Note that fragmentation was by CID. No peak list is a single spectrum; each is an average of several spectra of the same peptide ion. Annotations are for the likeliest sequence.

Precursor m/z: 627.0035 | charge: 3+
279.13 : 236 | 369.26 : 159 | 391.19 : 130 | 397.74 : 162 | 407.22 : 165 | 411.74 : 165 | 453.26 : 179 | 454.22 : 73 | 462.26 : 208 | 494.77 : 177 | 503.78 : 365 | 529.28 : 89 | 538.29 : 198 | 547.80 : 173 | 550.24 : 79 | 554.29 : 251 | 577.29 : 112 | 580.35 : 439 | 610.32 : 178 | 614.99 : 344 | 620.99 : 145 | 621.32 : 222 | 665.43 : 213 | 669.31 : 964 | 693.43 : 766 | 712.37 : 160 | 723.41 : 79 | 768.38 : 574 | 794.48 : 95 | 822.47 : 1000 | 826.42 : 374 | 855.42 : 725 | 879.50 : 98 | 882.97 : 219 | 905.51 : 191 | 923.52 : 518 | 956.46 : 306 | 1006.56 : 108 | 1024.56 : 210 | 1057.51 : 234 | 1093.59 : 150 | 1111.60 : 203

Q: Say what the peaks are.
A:
279.13  y2
369.26  b3
391.19  internal-DFK
407.22  y3
411.74  b7(2+)
453.26  b8-18(2+)
454.22  internal-PNLE
462.26  b8(2+)
503.78  b9-18(2+)
554.29  y4
580.35  b5
620.99  precursor-18(3+)
621.32  precursor-17(3+)
665.43  a6
669.31  y5
693.43  b6
768.38  y6
794.48  a7
822.47  b7
855.42  y7
905.51  b8-18
923.52  b8
956.46  y8
1006.56  b9-18
1024.56  b9
1057.51  y9
1093.59  b10-18
1111.60  b10

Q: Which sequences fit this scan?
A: VLRPNLETTSVDFKPY
Certainty: firm